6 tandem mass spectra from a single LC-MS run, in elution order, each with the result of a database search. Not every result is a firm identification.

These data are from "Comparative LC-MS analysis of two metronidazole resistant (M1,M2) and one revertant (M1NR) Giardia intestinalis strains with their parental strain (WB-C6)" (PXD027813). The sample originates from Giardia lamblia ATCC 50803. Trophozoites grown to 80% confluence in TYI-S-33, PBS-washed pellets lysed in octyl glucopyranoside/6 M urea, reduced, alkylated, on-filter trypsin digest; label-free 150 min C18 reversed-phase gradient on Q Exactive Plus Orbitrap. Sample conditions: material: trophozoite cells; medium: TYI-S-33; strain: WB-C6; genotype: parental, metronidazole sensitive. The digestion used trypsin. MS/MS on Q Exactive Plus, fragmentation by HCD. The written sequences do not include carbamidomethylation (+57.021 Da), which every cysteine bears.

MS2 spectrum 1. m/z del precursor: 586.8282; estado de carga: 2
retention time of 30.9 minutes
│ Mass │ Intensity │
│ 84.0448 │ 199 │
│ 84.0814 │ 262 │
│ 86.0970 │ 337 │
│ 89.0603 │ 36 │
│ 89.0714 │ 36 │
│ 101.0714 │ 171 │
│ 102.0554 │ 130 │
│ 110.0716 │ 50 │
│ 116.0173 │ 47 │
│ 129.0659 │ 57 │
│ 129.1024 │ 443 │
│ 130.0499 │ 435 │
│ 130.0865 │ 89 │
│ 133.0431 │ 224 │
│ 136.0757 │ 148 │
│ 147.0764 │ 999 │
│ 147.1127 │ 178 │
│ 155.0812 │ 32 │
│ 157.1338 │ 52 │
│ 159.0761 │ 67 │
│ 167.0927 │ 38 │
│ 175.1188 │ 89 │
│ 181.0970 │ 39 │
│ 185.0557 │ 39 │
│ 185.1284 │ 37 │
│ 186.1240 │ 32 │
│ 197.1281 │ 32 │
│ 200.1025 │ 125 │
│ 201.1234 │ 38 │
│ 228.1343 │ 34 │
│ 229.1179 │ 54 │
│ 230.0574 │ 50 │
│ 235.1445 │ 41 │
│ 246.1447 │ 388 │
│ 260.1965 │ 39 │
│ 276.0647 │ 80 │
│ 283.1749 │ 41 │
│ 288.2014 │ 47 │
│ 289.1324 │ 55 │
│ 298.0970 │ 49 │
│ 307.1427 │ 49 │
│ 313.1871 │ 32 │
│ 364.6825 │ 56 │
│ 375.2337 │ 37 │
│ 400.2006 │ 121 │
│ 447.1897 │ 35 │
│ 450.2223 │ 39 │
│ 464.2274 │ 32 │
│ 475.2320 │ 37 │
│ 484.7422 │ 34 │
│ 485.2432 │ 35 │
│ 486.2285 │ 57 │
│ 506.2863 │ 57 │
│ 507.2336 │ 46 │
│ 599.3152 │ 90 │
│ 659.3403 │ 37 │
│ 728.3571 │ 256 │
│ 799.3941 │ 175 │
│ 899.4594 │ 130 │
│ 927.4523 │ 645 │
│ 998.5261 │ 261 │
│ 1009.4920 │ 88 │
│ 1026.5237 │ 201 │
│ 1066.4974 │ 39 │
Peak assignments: 129.10 [y(1)-18] | 86.10 [immonium L/I] | 84.08 [immonium K-17] | 84.04 [immonium E-18] | 147.11 [y(1)] | 101.07 [immonium Q] | 102.06 [immonium E] | 130.09 [y(1)-17] | 260.20 [y(2)]
Match: KLQEADEVLK
Conf.: 40%
Runners-up: KLQEADEVIK, probability 20%; another sequence or form, probability 40%

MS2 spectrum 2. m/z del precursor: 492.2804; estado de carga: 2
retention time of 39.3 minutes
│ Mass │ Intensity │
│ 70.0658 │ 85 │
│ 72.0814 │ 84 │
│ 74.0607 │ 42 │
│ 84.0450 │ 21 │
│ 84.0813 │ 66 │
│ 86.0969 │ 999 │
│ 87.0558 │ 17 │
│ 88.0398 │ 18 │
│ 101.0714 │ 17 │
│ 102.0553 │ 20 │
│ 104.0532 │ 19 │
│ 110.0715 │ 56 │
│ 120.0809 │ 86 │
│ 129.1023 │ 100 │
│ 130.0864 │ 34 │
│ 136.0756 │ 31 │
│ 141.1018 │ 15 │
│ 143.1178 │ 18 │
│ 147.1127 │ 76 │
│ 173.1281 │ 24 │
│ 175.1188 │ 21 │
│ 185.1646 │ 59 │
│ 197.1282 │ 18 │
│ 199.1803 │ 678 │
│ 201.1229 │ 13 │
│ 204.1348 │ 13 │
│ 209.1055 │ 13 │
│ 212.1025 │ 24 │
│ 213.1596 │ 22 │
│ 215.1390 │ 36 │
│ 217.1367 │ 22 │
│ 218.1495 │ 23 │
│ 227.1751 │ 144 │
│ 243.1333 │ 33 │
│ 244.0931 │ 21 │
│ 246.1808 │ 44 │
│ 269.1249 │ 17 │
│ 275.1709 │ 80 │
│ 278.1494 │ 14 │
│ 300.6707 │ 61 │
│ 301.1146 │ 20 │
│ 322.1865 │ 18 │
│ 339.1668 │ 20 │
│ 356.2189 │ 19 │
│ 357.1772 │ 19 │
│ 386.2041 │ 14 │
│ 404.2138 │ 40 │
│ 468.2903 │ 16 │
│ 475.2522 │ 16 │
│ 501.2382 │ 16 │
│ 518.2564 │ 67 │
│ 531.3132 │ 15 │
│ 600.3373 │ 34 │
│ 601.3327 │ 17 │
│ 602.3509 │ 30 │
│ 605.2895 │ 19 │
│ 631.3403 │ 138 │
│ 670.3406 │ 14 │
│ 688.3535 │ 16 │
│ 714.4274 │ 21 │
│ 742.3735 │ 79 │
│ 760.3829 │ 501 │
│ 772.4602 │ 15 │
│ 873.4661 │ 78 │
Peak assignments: 86.10 [immonium L/I] | 129.10 [y(1)-18] | 70.07 [immonium P] | 72.08 [immonium V] | 147.11 [y(1)] | 84.08 [immonium K-17] | 246.18 [y(2)] | 130.09 [y(1)-17] | 602.35 [y(6)] | 212.10 [b(2)] | 357.18 [int(AAVD)] | 88.04 [immonium D] | 87.06 [a(1)] | 269.12 [b(3)] | 531.31 [y(5)] | 772.46 [y(8)]
Match: NPGIAAVDVK
Conf.: 99%
Runners-up: none close

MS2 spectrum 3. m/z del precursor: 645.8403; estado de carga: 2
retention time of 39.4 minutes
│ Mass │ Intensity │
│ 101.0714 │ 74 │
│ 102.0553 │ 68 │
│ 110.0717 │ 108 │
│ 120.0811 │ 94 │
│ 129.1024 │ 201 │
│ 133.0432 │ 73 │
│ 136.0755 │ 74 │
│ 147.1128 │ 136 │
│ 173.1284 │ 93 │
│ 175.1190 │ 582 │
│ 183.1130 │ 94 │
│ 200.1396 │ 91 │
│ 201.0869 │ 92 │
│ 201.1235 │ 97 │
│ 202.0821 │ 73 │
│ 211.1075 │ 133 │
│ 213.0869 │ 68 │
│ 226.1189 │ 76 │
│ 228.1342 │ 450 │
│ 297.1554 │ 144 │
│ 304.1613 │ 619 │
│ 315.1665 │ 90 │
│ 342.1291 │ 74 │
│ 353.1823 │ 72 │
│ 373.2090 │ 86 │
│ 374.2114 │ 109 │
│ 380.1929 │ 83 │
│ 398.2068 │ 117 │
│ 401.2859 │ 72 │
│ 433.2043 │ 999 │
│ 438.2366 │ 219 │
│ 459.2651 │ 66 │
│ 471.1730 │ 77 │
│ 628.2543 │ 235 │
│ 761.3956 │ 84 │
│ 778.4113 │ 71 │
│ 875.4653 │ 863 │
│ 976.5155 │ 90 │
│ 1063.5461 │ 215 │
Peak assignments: 875.47 [y(8)] | 228.13 [b(2)] | 438.24 [y(8)^2] | 1063.55 [y(10)] | 129.10 [y(1)-18] | 297.16 [b(3)-18] | 147.11 [y(1)] | 211.11 [b(2)-17] | 398.21 [b(4)-18] | 200.14 [a(2)] | 315.17 [b(3)] | 976.52 [y(9)] | 101.07 [immonium Q] | 778.41 [y(7)]
Match: INSTPGMQTTLK
Conf.: 90%
Runners-up: none close

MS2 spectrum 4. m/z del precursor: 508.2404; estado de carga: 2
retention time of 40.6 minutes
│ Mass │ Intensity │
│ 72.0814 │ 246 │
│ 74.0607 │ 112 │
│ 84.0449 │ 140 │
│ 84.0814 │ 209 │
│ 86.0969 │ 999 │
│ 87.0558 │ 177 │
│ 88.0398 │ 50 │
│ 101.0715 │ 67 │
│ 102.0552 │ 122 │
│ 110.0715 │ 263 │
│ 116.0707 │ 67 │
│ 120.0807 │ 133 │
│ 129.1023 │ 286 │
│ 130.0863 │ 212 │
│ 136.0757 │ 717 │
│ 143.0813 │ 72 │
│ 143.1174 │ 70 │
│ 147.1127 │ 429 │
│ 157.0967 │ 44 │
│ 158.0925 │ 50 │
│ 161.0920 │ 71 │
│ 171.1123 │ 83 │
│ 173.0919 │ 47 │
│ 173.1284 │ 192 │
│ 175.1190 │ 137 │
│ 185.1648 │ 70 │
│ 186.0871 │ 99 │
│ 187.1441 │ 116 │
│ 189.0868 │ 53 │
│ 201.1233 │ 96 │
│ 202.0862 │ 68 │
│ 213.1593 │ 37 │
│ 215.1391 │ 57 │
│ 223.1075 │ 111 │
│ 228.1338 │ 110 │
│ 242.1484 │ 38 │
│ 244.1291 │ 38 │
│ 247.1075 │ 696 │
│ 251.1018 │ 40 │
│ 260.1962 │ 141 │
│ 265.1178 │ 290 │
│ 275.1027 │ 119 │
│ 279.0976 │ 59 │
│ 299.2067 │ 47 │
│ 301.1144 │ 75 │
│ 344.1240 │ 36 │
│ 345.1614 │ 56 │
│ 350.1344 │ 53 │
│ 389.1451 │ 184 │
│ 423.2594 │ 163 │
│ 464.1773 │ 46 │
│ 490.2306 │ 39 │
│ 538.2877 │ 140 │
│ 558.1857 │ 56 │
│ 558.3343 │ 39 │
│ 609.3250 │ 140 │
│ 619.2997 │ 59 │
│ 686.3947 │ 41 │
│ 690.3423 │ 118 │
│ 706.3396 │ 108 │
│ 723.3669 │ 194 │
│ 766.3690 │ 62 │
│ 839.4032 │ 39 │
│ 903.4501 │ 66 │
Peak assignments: 86.10 [immonium L/I] | 136.08 [immonium Y] | 147.11 [y(1)] | 265.12 [a(2)] | 129.10 [y(1)-18] | 130.09 [y(1)-17] | 84.08 [immonium K-17] | 723.37 [y(6)] | 389.15 [b(3)-18] | 87.06 [immonium N] | 423.26 [y(3)] | 260.20 [y(2)] | 84.04 [immonium E-18] | 609.33 [y(5)] | 538.29 [y(4)] | 102.06 [a(1)] | 275.10 [b(2)-18] | 706.34 [y(6)-17] | 186.09 [int(NA)] | 301.11 [int(NAD)] | 279.10 [int(DY)] | 350.13 [int(ADY)] | 158.09 [int(NA-28)] | 88.04 [immonium D] | 464.18 [int(YNAD)] | 251.10 [int(DY-28)]
Match: EYNADYLK
Conf.: 99%
Runners-up: none close

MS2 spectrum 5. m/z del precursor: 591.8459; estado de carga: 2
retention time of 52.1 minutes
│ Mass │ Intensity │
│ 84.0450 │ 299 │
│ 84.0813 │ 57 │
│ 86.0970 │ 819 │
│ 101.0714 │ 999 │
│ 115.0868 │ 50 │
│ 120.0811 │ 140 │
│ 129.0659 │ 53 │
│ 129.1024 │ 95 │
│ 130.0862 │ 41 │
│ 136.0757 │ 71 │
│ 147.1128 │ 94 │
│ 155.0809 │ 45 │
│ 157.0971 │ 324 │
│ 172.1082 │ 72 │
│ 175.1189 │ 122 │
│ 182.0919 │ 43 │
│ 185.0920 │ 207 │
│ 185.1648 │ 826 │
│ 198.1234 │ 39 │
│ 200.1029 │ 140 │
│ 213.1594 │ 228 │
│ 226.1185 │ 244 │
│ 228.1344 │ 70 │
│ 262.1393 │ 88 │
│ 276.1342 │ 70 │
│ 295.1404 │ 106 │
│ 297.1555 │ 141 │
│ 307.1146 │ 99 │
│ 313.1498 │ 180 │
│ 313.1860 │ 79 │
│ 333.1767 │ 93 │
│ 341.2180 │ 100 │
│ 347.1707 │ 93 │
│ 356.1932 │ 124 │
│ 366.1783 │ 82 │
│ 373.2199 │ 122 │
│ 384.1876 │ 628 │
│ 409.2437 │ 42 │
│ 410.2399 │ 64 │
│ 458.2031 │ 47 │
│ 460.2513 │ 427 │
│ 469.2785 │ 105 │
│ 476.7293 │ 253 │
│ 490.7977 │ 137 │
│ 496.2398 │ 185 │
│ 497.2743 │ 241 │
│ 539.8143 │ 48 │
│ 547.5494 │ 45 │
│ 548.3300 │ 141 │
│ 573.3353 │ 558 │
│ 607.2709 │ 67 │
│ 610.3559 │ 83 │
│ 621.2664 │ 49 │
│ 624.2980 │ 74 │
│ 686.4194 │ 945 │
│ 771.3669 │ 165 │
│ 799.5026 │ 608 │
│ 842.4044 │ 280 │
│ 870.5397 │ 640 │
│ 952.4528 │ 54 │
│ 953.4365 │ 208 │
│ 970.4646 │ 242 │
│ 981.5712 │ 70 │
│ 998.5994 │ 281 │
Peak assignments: 101.07 [immonium Q] | 686.42 [y(6)] | 86.10 [immonium L/I] | 870.54 [y(8)] | 384.19 [b(4)] | 799.50 [y(7)] | 573.34 [y(5)] | 460.25 [y(4)] | 157.10 [a(2)] | 84.05 [immonium Q-17] | 998.60 [y(9)] | 226.12 [int(PQ)] | 497.27 [b(5)] | 185.09 [b(2)] | 313.15 [b(3)] | 297.16 [int(PQA)] | 548.33 [y(10)^2] | 200.10 [int(QA)] | 490.80 [y(9)-18^2] | 356.19 [y(3)-17] | 175.12 [y(1)] | 373.22 [y(3)] | 295.14 [b(3)-18] | 469.28 [a(5)] | 610.36 [b(6)] | 366.18 [b(4)-18] | 313.19 [int(QAI)] | 172.11 [int(QA-28)] | 981.57 [y(9)-17] | 410.24 [int(PQAI)] | 539.81 [y(10)-17^2] | 198.12 [int(PQ-28)]
Match: SPQAIILSPTR
Conf.: 99%
Runners-up: none close
Likely also present: LVQAFQYADK (2+), giving 147.11 [y(1)] | 213.16 [b(2)] | 262.14 [y(2)] | 333.18 [y(3)] | 341.22 [b(3)] | 496.24 [y(4)] | 624.30 [y(5)] | 771.37 [y(6)] | 842.40 [y(7)] | 970.46 [y(8)]

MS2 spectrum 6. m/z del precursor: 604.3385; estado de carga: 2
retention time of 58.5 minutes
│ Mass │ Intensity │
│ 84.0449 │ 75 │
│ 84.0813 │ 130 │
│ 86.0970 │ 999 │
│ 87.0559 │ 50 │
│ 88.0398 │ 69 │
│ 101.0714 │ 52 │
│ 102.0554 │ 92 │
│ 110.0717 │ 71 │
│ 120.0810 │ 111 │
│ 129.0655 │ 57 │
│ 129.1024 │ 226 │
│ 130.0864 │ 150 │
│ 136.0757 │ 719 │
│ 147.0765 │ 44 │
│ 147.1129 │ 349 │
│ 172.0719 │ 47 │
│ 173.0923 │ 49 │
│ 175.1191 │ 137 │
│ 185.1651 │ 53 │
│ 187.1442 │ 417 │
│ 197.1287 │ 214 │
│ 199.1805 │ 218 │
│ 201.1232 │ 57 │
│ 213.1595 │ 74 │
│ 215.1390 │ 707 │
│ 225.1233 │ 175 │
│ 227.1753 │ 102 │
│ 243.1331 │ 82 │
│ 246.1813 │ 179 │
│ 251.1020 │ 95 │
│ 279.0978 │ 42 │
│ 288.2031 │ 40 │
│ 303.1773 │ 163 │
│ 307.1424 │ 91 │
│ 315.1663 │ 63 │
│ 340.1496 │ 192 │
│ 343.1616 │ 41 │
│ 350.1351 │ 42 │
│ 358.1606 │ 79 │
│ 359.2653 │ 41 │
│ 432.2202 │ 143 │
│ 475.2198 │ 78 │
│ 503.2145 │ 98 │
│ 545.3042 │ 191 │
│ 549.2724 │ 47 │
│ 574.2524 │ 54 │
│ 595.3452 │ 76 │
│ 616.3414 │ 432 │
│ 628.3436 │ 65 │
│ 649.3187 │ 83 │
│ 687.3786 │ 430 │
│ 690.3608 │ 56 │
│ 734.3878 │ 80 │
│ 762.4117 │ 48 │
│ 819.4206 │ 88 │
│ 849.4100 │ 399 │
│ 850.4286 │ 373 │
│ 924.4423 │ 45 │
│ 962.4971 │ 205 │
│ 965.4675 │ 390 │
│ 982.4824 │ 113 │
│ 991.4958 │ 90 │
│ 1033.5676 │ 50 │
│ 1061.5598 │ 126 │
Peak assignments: 86.10 [immonium L/I] | 849.41 [b(7)] | 147.11 [y(1)] | 129.10 [y(1)-18] | 962.50 [b(8)] | 246.18 [y(2)] | 130.09 [y(1)-17] | 84.08 [immonium K-17] | 1061.56 [b(9)] | 120.08 [immonium F] | 734.39 [b(6)] | 88.04 [immonium D] | 1033.57 [a(9)] | 359.27 [y(3)]
Match: RFTTLDDIVK
Conf.: 90%
Runners-up: none close